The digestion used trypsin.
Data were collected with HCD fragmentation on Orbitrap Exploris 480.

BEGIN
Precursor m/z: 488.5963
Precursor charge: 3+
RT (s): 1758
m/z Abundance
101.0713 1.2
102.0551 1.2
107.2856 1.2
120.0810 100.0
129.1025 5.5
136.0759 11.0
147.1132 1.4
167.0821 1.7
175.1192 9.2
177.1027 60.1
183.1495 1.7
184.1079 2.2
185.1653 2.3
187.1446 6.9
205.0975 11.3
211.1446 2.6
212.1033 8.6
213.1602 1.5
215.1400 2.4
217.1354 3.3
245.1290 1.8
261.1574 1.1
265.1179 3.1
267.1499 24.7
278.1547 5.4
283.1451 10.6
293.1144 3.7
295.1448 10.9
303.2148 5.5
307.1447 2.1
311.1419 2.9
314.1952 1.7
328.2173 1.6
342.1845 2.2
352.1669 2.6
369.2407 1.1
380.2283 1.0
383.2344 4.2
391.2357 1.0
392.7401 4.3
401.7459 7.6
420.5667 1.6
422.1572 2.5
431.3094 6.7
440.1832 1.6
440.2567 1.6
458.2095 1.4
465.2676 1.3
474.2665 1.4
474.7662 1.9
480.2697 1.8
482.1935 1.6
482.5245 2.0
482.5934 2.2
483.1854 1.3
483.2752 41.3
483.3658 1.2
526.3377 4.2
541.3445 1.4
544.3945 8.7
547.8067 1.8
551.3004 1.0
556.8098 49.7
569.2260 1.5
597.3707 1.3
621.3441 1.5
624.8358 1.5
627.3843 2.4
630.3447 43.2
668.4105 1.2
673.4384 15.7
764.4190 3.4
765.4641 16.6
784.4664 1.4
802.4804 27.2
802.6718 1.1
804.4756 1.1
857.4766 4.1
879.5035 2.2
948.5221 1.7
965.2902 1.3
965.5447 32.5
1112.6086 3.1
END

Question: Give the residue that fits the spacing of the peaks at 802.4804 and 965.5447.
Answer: Gap 163.0643: tyrosine (Y), residue mass 163.0633.

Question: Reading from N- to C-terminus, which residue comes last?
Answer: Arginine, R.

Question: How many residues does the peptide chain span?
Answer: 11 amino acid residues.

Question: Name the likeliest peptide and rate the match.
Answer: GFFFYEELKKR (confidence 99%)

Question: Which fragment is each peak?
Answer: Imm-E 102.0551 | Imm-F 120.0810 | Imm-Y 136.0759 | y_1 175.1192 | a_2 177.1027 | b_2 205.0975 | int(YE-CO) 265.1179 | int(FF-CO) 267.1499 | int(FY-CO) 283.1451 | int(YE) 293.1144 | int(FF) 295.1448 | y_2 303.2148 | int(FY) 311.1419 | y_5-H2O(2+) 328.2173 | b_3 352.1669 | y_6-H2O(2+) 392.7401 | y_6(2+) 401.7459 | y_9(3+) 420.5667 | int(YEE) 422.1572 | y_3 431.3094 | int(FYE) 440.1832 | int(FFY) 458.2095 | y_7-H2O(2+) 474.2665 | y_7-NH3(2+) 474.7662 | prec-H2O(3+) 482.5934 | y_7(2+) 483.2752 | y_4 544.3945 | y_8-H2O(2+) 547.8067 | y_8(2+) 556.8098 | int(FYEE) 569.2260 | y_9-H2O(2+) 621.3441 | y_9(2+) 630.3447 | y_5 673.4384 | y_6-H2O 784.4664 | y_6 802.4804 | y_7-NH3 948.5221 | y_7 965.5447 | y_8 1112.6086